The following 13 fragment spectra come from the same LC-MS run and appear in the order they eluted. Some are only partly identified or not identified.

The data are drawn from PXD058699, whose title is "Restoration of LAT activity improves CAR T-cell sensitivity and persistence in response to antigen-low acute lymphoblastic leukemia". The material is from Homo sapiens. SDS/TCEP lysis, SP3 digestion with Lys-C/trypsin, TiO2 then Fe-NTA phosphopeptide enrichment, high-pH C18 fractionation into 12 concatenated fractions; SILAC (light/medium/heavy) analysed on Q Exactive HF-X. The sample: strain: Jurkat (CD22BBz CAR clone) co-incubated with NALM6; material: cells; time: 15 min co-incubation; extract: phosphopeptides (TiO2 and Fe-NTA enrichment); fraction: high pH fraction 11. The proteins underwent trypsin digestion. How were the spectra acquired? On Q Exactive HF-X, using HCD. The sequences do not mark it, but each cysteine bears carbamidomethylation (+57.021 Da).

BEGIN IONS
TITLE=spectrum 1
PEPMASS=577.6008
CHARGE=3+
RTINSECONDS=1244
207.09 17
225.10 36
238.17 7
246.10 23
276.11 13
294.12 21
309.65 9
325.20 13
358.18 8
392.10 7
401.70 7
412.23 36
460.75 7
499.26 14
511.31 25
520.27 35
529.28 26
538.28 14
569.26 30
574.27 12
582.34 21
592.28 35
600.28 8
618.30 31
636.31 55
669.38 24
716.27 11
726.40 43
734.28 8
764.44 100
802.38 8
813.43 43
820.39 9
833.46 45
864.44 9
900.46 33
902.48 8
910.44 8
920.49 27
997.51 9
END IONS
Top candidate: TS[Phospho]R[Label:13C(6)]DTSPSSGSAVSSSK[Label:2H(4)]
P(correct): 0.40
Other candidates: T[Phospho]SR[Label:13C(6)]DTSPSSGSAVSSSK[Label:2H(4)] 0.25; TSR[Label:13C(6)]DTS[Phospho]PSSGSAVSSSK[Label:2H(4)] 0.20; TSR[Label:13C(6)]DT[Phospho]SPSSGSAVSSSK[Label:2H(4)] 0.05
Same sequence; the site is what is uncertain.
Precursor neutral mass: 1729.781 Da
Ions assigned for the leading candidate:
m/z 207.09: b3-H2O^2
m/z 238.17: y2
m/z 325.20: y3
m/z 412.23: y4
m/z 499.26: y11^2
m/z 511.31: y5
m/z 582.34: y6
m/z 636.31: b6-H3PO4
m/z 669.38: y7
m/z 716.27: b6-H2O
m/z 726.40: y8
m/z 734.28: b6
m/z 813.43: y9
m/z 820.39: b8-H3PO4
m/z 900.46: y10
m/z 997.51: y11

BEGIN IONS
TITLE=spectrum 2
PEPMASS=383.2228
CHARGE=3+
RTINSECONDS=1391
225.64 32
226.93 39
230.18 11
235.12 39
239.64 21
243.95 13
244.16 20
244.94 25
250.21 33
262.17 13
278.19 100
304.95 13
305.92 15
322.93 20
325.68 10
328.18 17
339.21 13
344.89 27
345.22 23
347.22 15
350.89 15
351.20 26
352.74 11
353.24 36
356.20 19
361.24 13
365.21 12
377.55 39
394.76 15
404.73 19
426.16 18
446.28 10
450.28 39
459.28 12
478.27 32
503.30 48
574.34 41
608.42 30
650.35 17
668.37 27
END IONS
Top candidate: K[Label:2H(4)]ET[Phospho]PPK[Label:2H(4)]EVK[Label:2H(4)]
P(correct): 0.99
Calculated mass: 1146.6439 Da | Precursor error: +2.3 ppm | Cleavages seen: 4 of 8 | Precursor neutral mass: 1146.647 Da
Ions assigned:
m/z 244.16: b2-H2O
m/z 250.21: y2
m/z 262.17: b2
m/z 353.24: y6^2
m/z 361.24: y3-H2O
m/z 377.55: parent-NH3^3
m/z 394.76: y7-H3PO4^2
m/z 426.16: b3-NH3
m/z 450.28: b8-H3PO4^2
m/z 459.28: y8-H3PO4^2
m/z 608.42: y5

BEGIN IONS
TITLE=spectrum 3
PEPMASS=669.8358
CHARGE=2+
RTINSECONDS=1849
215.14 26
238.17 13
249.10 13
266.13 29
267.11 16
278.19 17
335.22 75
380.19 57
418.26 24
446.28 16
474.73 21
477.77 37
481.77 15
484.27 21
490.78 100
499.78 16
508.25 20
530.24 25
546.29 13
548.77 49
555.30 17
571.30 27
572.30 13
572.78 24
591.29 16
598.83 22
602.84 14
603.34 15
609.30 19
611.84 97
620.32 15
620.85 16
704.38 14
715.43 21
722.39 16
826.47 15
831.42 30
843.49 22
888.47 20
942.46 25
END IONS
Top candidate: IEHQTITT[Phospho]PSK[Label:2H(4)]
P(correct): 0.80
Other candidates: IEHQTIT[Phospho]TPSK[Label:2H(4)] 0.15
Same sequence; the site is what is uncertain.
Precursor neutral mass: 1337.657 Da
Ions assigned for the leading candidate:
m/z 215.14: a2
m/z 238.17: y2
m/z 335.22: y3
m/z 380.19: b3
m/z 418.26: y4-H3PO4
m/z 499.78: y9-H3PO4^2
m/z 508.25: b4
m/z 548.77: y9^2
m/z 591.29: b5-H2O
m/z 609.30: b5
m/z 704.38: b6-H2O
m/z 722.39: b6
m/z 831.42: y7
m/z 942.46: y8-NH3

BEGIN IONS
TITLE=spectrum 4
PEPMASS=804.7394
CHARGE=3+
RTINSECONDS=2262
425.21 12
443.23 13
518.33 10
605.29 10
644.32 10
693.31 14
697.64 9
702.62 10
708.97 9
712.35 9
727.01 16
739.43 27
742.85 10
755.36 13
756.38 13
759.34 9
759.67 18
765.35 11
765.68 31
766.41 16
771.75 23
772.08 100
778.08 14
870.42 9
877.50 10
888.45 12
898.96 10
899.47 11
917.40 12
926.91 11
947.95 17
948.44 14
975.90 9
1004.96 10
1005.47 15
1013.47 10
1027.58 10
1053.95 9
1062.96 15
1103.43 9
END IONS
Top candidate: R[Label:13C(6)]R[Label:13C(6)]S[Phospho]S[Phospho]PSAR[Label:13C(6)]PPDVPGQQPQAAK[Label:2H(4)]
P(correct): 0.35
Other candidates: R[Label:13C(6)]R[Label:13C(6)]SS[Phospho]PS[Phospho]AR[Label:13C(6)]PPDVPGQQPQAAK[Label:2H(4)] 0.15; R[Label:13C(6)]R[Label:13C(6)]S[Phospho]SPS[Phospho]AR[Label:13C(6)]PPDVPGQQPQAAK[Label:2H(4)] 0.05
Same sequence; the site is what is uncertain.
Precursor neutral mass: 2411.196 Da
Ions assigned for the leading candidate:
m/z 425.21: internal QPQA
m/z 518.33: y5
m/z 644.32: b11-H3PO4^2
m/z 693.31: b11^2
m/z 742.85: b12^2
m/z 772.08: parent-H3PO4^3
m/z 877.50: y17^2
m/z 898.96: b16-H3PO4^2
m/z 947.95: b16^2
m/z 1027.58: y10

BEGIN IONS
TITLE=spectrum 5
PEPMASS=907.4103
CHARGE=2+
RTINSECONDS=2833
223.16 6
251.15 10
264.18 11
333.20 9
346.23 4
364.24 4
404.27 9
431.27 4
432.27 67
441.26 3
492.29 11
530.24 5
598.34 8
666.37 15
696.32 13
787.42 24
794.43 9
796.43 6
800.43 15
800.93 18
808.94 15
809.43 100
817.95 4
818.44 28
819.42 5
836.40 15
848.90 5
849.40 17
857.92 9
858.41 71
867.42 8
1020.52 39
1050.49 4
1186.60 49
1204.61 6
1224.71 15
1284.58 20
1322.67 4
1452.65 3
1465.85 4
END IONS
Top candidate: R[Label:13C(6)]TS[Phospho]VPS[Phospho]PEQPQPYR[Label:13C(6)]
P(correct): 0.95
Calculated mass: 1812.8000 Da | Precursor error: +3.3 ppm | Cleavages seen: 6 of 13 | Precursor neutral mass: 1812.806 Da
Ions assigned:
m/z 264.18: b2
m/z 333.20: b3-H3PO4
m/z 432.27: b4-H3PO4
m/z 441.26: y3
m/z 530.24: b4
m/z 666.37: y5
m/z 696.32: b6-H3PO4
m/z 794.43: y6
m/z 858.41: parent-H3PO4^2
m/z 1020.52: y8
m/z 1186.60: y10-H3PO4
m/z 1284.58: y10
m/z 1452.65: y12-H3PO4

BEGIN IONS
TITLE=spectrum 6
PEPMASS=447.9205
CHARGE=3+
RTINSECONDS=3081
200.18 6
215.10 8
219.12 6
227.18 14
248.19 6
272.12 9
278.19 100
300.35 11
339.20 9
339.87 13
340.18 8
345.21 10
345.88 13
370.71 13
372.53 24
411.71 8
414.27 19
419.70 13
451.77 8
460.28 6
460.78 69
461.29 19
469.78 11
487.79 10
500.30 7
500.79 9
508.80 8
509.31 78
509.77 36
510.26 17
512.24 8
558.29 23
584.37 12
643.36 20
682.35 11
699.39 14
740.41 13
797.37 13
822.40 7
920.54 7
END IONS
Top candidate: LLPPVGTGR[Label:13C(6)]S[Phospho]PR[Label:13C(6)]
P(correct): 0.70
Other candidates: LLPPVGT[Phospho]GR[Label:13C(6)]SPR[Label:13C(6)] 0.05
Same sequence; the site is what is uncertain.
Precursor neutral mass: 1340.740 Da
Ions assigned for the leading candidate:
m/z 227.18: b2
m/z 278.19: y2
m/z 340.18: y9^3
m/z 372.53: y10^3
m/z 411.71: y7^2
m/z 460.78: y9-H3PO4^2
m/z 509.31: y10-H3PO4^2
m/z 509.77: y9^2
m/z 558.29: y10^2
m/z 822.40: y7
m/z 920.54: y9-H3PO4

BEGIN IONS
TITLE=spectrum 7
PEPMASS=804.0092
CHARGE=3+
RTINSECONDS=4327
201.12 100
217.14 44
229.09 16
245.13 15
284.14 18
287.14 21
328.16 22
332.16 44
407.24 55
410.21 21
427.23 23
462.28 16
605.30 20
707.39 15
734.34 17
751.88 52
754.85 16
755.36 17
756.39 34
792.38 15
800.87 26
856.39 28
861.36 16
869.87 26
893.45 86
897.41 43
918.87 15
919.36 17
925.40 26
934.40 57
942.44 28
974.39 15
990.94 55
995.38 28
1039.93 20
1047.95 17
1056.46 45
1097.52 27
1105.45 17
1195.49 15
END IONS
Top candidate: SLMLENTECHSIYEES[Phospho]PER[Label:13C(6)]
P(correct): 0.99
Calculated mass: 2408.9961 Da | Precursor error: +4.0 ppm | Cleavages seen: 6 of 18 | Precursor neutral mass: 2409.006 Da
Ions assigned:
m/z 201.12: b2
m/z 217.14: internal LM-CO
m/z 245.13: internal LM
m/z 332.16: b3
m/z 407.24: y3
m/z 605.30: y5-H3PO4
m/z 734.34: y6-H3PO4
m/z 869.87: y14-H3PO4^2
m/z 897.41: y7-H3PO4
m/z 918.87: y14^2
m/z 934.40: y15-H3PO4^2
m/z 974.39: y15-H2O^2
m/z 990.94: y16-H3PO4^2
m/z 995.38: y7
m/z 1039.93: y16^2
m/z 1056.46: y17-H3PO4^2
m/z 1097.52: y9-H3PO4
m/z 1105.45: y17^2
m/z 1195.49: y9

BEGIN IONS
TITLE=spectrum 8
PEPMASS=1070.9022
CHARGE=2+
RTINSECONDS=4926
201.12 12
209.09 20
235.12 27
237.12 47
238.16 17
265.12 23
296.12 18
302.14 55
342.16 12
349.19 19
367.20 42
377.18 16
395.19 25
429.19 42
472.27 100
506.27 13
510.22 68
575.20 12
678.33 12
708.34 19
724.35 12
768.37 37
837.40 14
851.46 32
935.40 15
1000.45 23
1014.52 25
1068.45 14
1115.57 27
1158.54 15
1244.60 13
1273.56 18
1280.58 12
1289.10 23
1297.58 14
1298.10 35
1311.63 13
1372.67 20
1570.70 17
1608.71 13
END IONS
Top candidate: TYSECEDGTYS[Phospho]PEISWH
P(correct): 0.70
Precursor neutral mass: 2139.790 Da
Ions assigned:
m/z 237.12: a2
m/z 265.12: b2
m/z 342.16: y2
m/z 429.19: y3
m/z 768.37: y6
m/z 837.40: y7-H3PO4
m/z 1000.45: y8-H3PO4
m/z 1158.54: y10-H3PO4
m/z 1273.56: y11-H3PO4

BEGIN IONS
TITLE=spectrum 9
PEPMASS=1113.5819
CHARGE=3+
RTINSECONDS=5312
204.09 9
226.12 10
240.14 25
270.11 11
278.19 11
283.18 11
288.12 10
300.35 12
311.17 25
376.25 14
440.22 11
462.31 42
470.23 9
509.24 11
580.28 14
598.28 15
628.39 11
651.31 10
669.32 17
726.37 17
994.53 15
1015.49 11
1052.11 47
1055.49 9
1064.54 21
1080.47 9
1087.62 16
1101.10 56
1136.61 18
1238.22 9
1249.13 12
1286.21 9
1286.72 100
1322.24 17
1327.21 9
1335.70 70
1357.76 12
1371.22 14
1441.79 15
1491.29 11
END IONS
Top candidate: ESAAPAAAPTAEAPPPSVVTR[Label:13C(6)]PEPQALPS[Phospho]PAIR[Label:13C(6)]
P(correct): 0.90
Calculated mass: 3337.7110 Da | Precursor error: +3.8 ppm | Cleavages seen: 7 of 32 | Precursor neutral mass: 3337.724 Da
Ions assigned:
m/z 226.12: internal PQ
m/z 240.14: internal AAP
m/z 270.11: b3-H2O
m/z 288.12: b3
m/z 311.17: internal AAPA
m/z 462.31: y4
m/z 470.23: internal PTAEA
m/z 509.24: b6-H2O
m/z 580.28: b7-H2O
m/z 598.28: b7
m/z 628.39: y6-H3PO4
m/z 651.31: b8-H2O
m/z 669.32: b8
m/z 726.37: y6
m/z 1052.11: y20-H3PO4^2
m/z 1087.62: y21-H3PO4^2
m/z 1101.10: y20^2
m/z 1136.61: y21^2
m/z 1286.72: y25-H3PO4^2
m/z 1322.24: y26-H3PO4^2
m/z 1335.70: y25^2
m/z 1357.76: y27-H3PO4^2
m/z 1371.22: y26^2
m/z 1441.79: y29-H3PO4^2

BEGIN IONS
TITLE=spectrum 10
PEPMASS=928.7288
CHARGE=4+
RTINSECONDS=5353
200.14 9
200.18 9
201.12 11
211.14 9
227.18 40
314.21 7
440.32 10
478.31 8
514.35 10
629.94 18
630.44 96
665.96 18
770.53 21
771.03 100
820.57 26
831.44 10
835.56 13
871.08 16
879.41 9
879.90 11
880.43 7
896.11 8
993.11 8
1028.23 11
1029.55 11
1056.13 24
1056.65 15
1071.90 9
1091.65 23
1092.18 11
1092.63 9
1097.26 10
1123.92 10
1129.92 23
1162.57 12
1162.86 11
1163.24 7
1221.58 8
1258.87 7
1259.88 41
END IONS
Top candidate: ILSSMGNDDK[Label:2H(4)]S[Phospho]SIAGS[Phospho]EDAEPLAPPIK[Label:2H(4)]PIK[Label:2H(4)]PVTR[Label:13C(6)]
P(correct): 0.35
Other candidates: ILSSMGNDDK[Label:2H(4)]SS[Phospho]IAGS[Phospho]EDAEPLAPPIK[Label:2H(4)]PIK[Label:2H(4)]PVTR[Label:13C(6)] 0.30; ILSS[Phospho]MGNDDK[Label:2H(4)]SSIAGS[Phospho]EDAEPLAPPIK[Label:2H(4)]PIK[Label:2H(4)]PVTR[Label:13C(6)] 0.20
Same sequence; the site is what is uncertain.
Precursor neutral mass: 3710.886 Da
Ions assigned for the leading candidate:
m/z 201.12: internal LS
m/z 211.14: internal PL
m/z 227.18: b2
m/z 314.21: b3
m/z 440.32: internal PPIK[Label:2H(4)]
m/z 478.31: y4
m/z 514.35: y14^3
m/z 630.44: y11^2
m/z 665.96: y12^2
m/z 771.03: y14^2
m/z 820.57: y7
m/z 835.56: y15^2
m/z 871.08: y16^2
m/z 993.11: y18^2
m/z 1056.13: y20-H3PO4^2
m/z 1091.65: y21-H3PO4^2
m/z 1162.57: y32^3
m/z 1221.58: b12-H3PO4
m/z 1259.88: y11

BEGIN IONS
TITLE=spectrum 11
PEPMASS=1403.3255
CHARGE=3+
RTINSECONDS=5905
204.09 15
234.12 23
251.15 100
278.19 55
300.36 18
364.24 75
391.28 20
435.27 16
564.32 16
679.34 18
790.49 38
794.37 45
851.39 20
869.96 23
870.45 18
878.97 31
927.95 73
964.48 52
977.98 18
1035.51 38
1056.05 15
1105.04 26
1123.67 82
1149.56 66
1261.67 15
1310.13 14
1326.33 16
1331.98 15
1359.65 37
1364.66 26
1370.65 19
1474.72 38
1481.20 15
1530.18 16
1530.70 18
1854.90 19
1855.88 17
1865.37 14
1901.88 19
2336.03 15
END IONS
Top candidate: LHIAEDDGIANPLDQETS[Phospho]PASVPNHESS[Phospho]PHVSQALLPR[Label:13C(6)]
P(correct): 0.70
Other candidates: LHIAEDDGIANPLDQETS[Phospho]PASVPNHES[Phospho]SPHVSQALLPR[Label:13C(6)] 0.15; LHIAEDDGIANPLDQET[Phospho]SPASVPNHESS[Phospho]PHVSQALLPR[Label:13C(6)] 0.05
Same sequence; the site is what is uncertain.
Precursor neutral mass: 4206.955 Da
Ions assigned for the leading candidate:
m/z 251.15: b2
m/z 278.19: y2
m/z 364.24: b3
m/z 391.28: y3
m/z 435.27: b4
m/z 564.32: b5
m/z 679.34: b6
m/z 790.49: y7
m/z 794.37: b7
m/z 851.39: b8
m/z 878.97: y16-H3PO4^2
m/z 927.95: y16^2
m/z 964.48: b9
m/z 1035.51: b10
m/z 1056.05: y20-H3PO4^2
m/z 1105.04: y20^2
m/z 1123.67: y10
m/z 1149.56: b11
m/z 1474.72: b14
m/z 1481.20: y27-H3PO4^2
m/z 1854.90: y16
m/z 1901.88: b18-H3PO4
m/z 2336.03: b22-H2O

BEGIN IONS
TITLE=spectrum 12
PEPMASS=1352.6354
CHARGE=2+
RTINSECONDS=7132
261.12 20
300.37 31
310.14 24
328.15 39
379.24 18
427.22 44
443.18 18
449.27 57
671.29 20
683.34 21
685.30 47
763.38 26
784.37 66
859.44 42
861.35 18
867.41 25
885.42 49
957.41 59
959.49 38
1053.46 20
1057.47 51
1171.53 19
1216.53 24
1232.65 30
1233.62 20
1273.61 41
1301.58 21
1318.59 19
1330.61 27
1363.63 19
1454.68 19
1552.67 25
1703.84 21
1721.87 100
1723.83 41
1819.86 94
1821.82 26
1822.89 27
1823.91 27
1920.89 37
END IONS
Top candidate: LEDPTEVTPGLSFFNPVCAT[Phospho]PNSK[Label:2H(4)]
P(correct): 0.90
Calculated mass: 2703.2441 Da | Precursor error: +4.5 ppm | Cleavages seen: 9 of 23 | Precursor neutral mass: 2703.256 Da
Ions assigned:
m/z 310.14: internal PTE-H2O
m/z 328.15: internal PTE
m/z 427.22: internal PTEV
m/z 443.18: internal EDPT
m/z 449.27: y4
m/z 685.30: b6
m/z 763.38: y7-H3PO4
m/z 784.37: b7
m/z 861.35: y7
m/z 867.41: b8-H2O
m/z 885.42: b8
m/z 959.49: y9-H3PO4
m/z 1057.47: y9
m/z 1171.53: y10
m/z 1318.59: y11
m/z 1454.68: y13-H3PO4
m/z 1552.67: y13
m/z 1721.87: y16-H3PO4
m/z 1819.86: y16
m/z 1822.89: y17-H3PO4
m/z 1920.89: y17

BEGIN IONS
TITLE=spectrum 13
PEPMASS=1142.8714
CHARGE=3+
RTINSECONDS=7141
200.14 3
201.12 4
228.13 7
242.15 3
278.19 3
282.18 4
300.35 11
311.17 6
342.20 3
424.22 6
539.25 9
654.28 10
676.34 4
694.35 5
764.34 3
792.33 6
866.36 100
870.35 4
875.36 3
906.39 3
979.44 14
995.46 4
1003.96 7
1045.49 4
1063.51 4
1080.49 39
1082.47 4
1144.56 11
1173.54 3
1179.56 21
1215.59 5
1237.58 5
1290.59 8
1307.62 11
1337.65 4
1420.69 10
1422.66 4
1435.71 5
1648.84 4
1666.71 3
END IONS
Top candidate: INSS[Phospho]PNVNTTASGVEDLNIIQVTIPDDDNER[Label:13C(6)]
P(correct): 0.65
Other candidates: INS[Phospho]SPNVNTTASGVEDLNIIQVTIPDDDNER[Label:13C(6)] 0.20
Same sequence; the site is what is uncertain.
Precursor neutral mass: 3425.592 Da
Ions assigned for the leading candidate:
m/z 200.14: a2
m/z 201.12: internal VT
m/z 228.13: b2
m/z 242.15: internal IQ
m/z 311.17: internal PNV
m/z 424.22: y3
m/z 539.25: y4
m/z 654.28: y5
m/z 694.35: b7-H3PO4
m/z 792.33: b7
m/z 866.36: y7
m/z 906.39: b8
m/z 979.44: y8
m/z 1080.49: y9
m/z 1179.56: y10
m/z 1290.59: y11-NH3
m/z 1307.62: y11
m/z 1420.69: y12
m/z 1666.71: b16